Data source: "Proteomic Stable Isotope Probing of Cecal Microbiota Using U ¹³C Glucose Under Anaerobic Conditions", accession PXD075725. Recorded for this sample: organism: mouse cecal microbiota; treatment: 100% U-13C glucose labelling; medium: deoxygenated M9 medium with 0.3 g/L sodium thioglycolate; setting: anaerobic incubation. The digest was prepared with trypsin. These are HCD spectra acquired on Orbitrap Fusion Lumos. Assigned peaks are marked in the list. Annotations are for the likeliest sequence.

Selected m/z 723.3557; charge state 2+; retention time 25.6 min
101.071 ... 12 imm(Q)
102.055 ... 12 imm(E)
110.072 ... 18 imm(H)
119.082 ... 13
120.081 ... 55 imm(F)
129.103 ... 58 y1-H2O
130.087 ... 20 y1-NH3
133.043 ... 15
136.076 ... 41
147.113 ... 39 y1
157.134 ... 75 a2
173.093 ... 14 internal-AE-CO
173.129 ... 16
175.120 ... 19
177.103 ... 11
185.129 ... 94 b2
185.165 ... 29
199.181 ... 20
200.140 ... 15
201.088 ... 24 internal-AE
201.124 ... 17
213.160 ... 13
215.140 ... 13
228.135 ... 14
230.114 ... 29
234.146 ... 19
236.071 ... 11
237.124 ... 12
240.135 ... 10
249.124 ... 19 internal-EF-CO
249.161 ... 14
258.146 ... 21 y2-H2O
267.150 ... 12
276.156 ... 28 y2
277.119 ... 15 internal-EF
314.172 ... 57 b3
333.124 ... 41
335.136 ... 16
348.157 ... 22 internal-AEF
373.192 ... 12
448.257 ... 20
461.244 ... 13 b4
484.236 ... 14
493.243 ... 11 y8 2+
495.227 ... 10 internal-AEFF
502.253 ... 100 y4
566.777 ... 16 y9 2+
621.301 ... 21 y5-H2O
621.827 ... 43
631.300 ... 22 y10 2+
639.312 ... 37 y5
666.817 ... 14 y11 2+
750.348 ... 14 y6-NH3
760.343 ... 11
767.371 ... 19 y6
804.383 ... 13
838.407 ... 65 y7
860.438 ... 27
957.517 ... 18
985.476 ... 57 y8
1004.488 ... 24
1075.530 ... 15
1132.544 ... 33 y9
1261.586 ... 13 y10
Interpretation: IAEFFAQHPEEK
How sure: secure
Modifications: none
Elemental formula: C67H96N16O20
Calculated mass: 1444.6987 Da
Error: -1.3 ppm
Bonds covered: 10 of 11
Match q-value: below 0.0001
Residues whose order the peaks leave open: P9-E10